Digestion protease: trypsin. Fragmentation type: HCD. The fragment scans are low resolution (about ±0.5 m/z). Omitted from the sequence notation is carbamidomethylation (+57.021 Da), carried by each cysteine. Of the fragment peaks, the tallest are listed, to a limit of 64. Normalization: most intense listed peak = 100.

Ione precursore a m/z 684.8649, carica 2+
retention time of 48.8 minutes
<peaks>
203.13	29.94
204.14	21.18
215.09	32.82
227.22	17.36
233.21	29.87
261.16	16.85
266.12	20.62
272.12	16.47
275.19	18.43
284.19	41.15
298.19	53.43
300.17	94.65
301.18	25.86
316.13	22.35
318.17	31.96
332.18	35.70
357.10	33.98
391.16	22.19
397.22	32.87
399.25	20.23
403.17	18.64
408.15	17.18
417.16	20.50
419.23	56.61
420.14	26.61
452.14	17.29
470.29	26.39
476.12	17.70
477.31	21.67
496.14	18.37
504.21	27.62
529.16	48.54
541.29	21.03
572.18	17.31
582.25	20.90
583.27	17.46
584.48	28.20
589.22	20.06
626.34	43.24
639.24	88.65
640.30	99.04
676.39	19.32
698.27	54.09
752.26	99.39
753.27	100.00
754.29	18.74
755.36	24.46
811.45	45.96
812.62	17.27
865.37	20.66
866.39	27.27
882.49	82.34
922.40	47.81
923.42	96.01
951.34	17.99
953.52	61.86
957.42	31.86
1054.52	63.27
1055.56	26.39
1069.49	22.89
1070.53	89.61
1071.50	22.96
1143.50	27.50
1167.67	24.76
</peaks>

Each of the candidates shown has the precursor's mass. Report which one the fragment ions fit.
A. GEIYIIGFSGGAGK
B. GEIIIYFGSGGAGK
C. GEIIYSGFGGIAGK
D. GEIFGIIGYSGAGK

Selected: D, GEIFGIIGYSGAGK.

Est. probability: 99%
Fragment matches: 204.14 y2, 275.19 y3, 332.18 y4, 419.23 y5, 582.25 y6, 639.24 y7, 752.26 y8, 865.37 y9, 922.40 y10, 1069.49 y11, 300.17 b3, 504.21 b5, 272.12 a3, 476.12 a5, 589.22 a6